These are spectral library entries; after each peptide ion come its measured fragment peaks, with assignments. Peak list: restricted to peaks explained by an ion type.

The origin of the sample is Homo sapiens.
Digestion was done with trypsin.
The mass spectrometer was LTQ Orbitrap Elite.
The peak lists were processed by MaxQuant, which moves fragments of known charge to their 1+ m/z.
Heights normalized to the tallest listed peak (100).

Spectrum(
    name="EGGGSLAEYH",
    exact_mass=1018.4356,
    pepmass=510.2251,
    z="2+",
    m_z=[833.378,719.337,632.303,519.220,448.181,430.173,379.678,370.134,319.140,301.131,283.102,187.071,169.061,159.077,156.077,136.076,110.071],
    h=[7,15,37,100,23,11,6,33,55,6,16,6,30,7,86,8,24],
    label=["y(8)","y(6)","y(5)","y(4)","y(3)","y(3)-H2O","y(7)-H2O^2","b(5)-H2O","y(2)","y(2)-H2O","b(4)-H2O","b(2)","b(2)-H2O","a(2)","y(1)","Imm-Y","Imm-H"]
)
How sure: confident, 99%

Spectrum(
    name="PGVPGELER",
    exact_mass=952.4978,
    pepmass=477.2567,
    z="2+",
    m_z=[856.456,700.365,603.309,175.119,155.082],
    h=[11,51,100,12,18],
    label=["y(8)","y(6)","y(5)","y(1)","b(2)"]
)
How sure: confident, 99%